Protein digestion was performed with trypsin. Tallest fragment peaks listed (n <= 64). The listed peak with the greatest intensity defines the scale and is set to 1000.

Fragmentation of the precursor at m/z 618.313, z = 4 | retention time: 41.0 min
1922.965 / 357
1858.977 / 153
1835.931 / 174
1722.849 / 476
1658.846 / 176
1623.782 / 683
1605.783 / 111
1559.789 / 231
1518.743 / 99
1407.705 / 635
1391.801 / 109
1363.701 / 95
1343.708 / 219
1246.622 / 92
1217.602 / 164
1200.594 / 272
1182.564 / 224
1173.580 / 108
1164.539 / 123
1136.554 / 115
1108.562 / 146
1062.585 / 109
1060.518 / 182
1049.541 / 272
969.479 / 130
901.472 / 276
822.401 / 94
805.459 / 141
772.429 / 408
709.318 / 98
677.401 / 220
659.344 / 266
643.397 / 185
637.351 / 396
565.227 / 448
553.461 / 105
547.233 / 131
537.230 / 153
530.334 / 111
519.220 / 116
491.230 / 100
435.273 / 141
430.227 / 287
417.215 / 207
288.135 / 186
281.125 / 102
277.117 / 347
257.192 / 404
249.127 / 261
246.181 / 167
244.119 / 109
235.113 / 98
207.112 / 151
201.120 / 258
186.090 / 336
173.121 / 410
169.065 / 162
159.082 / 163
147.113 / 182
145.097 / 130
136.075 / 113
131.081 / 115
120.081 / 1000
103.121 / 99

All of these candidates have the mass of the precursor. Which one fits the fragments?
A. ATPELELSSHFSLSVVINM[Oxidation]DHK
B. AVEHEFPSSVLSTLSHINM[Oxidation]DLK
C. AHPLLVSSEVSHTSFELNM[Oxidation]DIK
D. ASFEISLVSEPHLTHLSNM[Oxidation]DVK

ASFEISLVSEPHLTHLSNM[Oxidation]DVK, labeled D. For the b and y ions, the match counts are 1 for A, 1 for B, 2 for C and 10 for D.

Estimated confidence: 99%
Peaks accounted for: {"y1": 147.113, "y2": 246.181, "y6": 709.318, "y7": 822.401, "y9": 1060.518, "y12": 1407.705, "y14": 1623.782, "y15": 1722.849, "y16": 1835.931, "y17": 1922.965, "y12-CH4SO": 1343.708, "y13-H2O": 1518.743, "y14-CH4SO": 1559.789, "y15-CH4SO": 1658.846, "y17-CH4SO": 1858.977, "b3-H2O": 288.135, "a2": 131.081, "imm F": 120.081}